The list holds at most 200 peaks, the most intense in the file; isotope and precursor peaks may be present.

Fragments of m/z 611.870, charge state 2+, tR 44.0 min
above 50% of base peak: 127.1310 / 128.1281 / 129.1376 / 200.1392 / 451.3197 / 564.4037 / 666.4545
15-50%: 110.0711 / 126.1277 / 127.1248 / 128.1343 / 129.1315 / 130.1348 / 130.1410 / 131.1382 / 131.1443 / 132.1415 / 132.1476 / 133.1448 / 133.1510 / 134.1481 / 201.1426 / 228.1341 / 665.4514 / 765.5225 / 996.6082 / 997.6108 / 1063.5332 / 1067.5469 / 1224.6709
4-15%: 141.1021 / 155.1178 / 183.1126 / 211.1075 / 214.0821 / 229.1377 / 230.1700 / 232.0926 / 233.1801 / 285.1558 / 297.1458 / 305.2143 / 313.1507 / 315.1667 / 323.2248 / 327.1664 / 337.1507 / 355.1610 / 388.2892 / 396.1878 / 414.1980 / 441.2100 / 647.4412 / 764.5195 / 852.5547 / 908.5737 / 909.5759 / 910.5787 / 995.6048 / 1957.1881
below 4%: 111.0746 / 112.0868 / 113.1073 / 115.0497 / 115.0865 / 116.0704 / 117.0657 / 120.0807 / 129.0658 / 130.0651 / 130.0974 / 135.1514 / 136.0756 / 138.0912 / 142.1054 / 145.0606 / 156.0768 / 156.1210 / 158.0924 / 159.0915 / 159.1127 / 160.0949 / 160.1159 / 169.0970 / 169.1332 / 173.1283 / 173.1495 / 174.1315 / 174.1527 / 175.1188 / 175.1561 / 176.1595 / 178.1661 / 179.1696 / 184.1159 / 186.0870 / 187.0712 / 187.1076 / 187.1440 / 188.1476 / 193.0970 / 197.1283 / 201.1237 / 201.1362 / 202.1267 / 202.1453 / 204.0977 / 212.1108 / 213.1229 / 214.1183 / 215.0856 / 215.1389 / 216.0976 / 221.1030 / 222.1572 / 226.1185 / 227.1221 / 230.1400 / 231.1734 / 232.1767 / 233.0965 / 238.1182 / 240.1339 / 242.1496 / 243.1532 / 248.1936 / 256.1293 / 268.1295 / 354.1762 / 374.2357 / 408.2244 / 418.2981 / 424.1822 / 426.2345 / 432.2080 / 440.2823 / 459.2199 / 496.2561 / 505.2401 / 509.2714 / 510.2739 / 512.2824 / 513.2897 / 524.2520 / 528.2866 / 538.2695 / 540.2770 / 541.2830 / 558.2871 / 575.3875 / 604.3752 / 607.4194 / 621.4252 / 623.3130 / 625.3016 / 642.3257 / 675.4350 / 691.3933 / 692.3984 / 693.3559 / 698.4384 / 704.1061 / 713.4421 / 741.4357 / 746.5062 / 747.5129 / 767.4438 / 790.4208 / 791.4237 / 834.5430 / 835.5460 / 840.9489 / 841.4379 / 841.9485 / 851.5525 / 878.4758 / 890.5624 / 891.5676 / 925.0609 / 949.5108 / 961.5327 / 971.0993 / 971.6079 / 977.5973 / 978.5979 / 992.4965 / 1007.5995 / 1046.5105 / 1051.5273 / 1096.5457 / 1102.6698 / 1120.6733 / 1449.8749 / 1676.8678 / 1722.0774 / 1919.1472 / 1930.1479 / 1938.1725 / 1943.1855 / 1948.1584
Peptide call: NISGSVTLK[TMTpro] (high)
PTMs: a TMTpro tag on K9; Elemental formula: C47[13C]7H96N12[15N]2O17; Monoisotopic mass: 1221.7253 Da; Share of listed intensity explained: 71%; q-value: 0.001; Protein: Protein associated with LIN7 2, MAGUK p55 family member (Pals2, B5DFE0); Location: 222-230; Residues the ladder does not order: N1-I2
Peak annotations:
451.3197: y1
200.1392: a2
564.4037: y2
128.1281: tag reporter
129.1376: tag reporter
127.1310: tag reporter
130.1410: tag reporter
128.1343: tag reporter
131.1382: tag reporter
126.1277: tag reporter
129.1315: tag reporter
131.1443: tag reporter
132.1476: tag reporter
127.1248: tag reporter
132.1415: tag reporter
130.1348: tag reporter
134.1481: tag reporter
133.1448: tag reporter
665.4514: y3
133.1510: tag reporter
228.1341: b2
201.1426: a2 M+1
305.2143: intact tag
183.1126: IS-H2O internal
229.1377: b2 M+1
647.4412: y3-H2O
315.1667: b3
232.0926: SGS internal
214.0821: SGS-H2O internal
764.5195: y4
441.2100: b5-H2O
211.1075: b2-NH3
355.1610: b4-NH3
995.6048: y7
908.5737: y6
459.2199: b5
354.1762: b4-H2O
202.1453: a2 M+2
184.1159: IS-H2O internal M+1
201.1237: IS internal
145.0606: SG internal
159.1127: SV-CO internal
187.1440: TL-CO internal
851.5525: y5
215.0856: SGS-H2O internal M+1
233.0965: SGS internal M+1
212.1108: b2-NH3 M+1
230.1400: b2 M+2
173.1283: IS-CO internal
187.1076: SV internal
202.1267: IS internal M+1
558.2871: b6
117.0657: SG-CO internal
746.5062: y4-H2O
215.1389: TL internal
977.5973: y7-H2O
540.2770: b6-H2O
169.0970: SV-H2O internal
135.1514: tag reporter
197.1283: TL-H2O internal
890.5624: y6-H2O
188.1476: TL-CO internal M+1
160.1159: SV-CO internal M+1
174.1315: IS-CO internal M+1

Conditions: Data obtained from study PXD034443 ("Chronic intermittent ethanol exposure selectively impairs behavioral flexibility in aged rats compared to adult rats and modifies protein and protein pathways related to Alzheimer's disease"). The sample material stems from Rattus norvegicus. Sample details: material: hippocampus; time: young adult (8 weeks old at start); tmt mix: ethanol gavage and water gavage rats; fraction: 24. enzyme=trypsin. Measured on Q Exactive HF.